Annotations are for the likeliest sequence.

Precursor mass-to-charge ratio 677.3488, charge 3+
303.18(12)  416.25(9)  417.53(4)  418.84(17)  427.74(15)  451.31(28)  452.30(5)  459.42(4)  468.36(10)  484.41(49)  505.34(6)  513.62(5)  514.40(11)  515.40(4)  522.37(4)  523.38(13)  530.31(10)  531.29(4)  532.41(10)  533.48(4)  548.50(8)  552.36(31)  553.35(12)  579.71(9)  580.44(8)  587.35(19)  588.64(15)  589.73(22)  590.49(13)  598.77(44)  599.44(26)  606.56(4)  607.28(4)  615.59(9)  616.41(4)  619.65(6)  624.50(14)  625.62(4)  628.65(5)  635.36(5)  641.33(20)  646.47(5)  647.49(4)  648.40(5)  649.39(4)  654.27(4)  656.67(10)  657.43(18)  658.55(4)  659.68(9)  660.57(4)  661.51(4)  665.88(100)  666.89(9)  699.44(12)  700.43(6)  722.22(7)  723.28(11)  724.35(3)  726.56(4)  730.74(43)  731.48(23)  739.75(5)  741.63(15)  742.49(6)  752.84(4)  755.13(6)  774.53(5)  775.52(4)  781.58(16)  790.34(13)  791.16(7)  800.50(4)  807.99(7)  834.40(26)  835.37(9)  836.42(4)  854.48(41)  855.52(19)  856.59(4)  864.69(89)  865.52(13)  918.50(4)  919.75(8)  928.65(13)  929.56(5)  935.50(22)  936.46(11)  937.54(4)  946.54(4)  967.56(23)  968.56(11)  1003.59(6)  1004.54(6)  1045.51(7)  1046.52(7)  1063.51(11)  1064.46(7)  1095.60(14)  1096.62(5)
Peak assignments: 303.18 (y2), 416.25 (y3), 530.31 (y4), 587.35 (y5), 834.40 (y7), 935.50 (y8), 468.36 (y8++), 1063.51 (y9), 532.41 (y9++), 654.27 (b3), 854.48 (b5), 967.56 (b6), 484.41 (b6++), 1095.60 (b7), 598.77 (b8++), 864.69 (b13++), 928.65 (b14++), 523.38 (y9-H2O++), 531.29 (y4 M+1), 835.37 (y7 M+1), 855.52 (b5 M+1), 936.46 (y8 M+1), 968.56 (b6 M+1), 1064.46 (y9 M+1), 1096.62 (b7 M+1)
Candidates:
  (+304.21)-DFSSIIQTC(+57.02)SGNIQR: 99%
Mods: a TMTpro tag on the N-terminus and carbamidomethylation on C9
Chemical formula: C79[13C]7H141N23[15N]2O29S
Calculated mass: 2029.0223 Da
Error: +1.1 ppm
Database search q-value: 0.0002
Source protein: Syntaxin-12 (STX12, Q86Y82)
Position in protein: 21-35
Observed mass: 2029.025 Da

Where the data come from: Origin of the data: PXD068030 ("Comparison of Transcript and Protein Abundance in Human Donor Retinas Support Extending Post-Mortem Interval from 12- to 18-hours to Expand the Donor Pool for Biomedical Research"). This one is from Homo sapiens. Conditions of this sample: material: retina (macular punch inferior to fovea); mixed in multiplex: post-mortem interval 12 h and 18 h, 7 donors; fraction: high pH fraction 29% acetonitrile. Protein cleavage by trypsin. Spectra were recorded on Orbitrap Eclipse using CID fragmentation. MS2 resolution: low (0.5 m/z tolerance).